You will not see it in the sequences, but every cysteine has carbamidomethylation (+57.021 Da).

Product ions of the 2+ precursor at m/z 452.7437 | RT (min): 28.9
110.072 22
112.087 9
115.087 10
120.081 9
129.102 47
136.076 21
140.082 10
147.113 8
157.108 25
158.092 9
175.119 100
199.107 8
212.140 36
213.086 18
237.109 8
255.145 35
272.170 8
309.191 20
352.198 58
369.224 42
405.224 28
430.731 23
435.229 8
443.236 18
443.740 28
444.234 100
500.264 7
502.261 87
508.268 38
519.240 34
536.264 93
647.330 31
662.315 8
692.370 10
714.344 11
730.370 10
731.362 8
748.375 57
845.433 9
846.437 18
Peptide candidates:
1) RTFMPPR (confidence 0.99)
Mods: none | Bonds covered: 6 of 6 | Protein: Transmembrane protein 79 (TMEM79, Q9BSE2) | Protein positions: 157-163 | Species: Homo sapiens | Neutral mass: 903.473 Da
Explained peaks:
| m/z | ion |
|---|---|
| 112.087 | immonium R-NH3 |
| 120.081 | immonium F |
| 157.108 | y1-H2O |
| 158.092 | y1-NH3 |
| 175.119 | y1 |
| 255.145 | y2-NH3 |
| 272.170 | y2 |
| 352.198 | y3-NH3 |
| 369.224 | y3 |
| 405.224 | b3 |
| 443.740 | precursor-H2O^2+ |
| 444.234 | precursor-NH3^2+ |
| 500.264 | y4 |
| 508.268 | a4 |
| 519.240 | b4-NH3 |
| 536.264 | b4 |
| 647.330 | y5 |
| 730.370 | b6 |
| 748.375 | y6 |

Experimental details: The analysed material came from Homo sapiens. Fragmentation = HCD.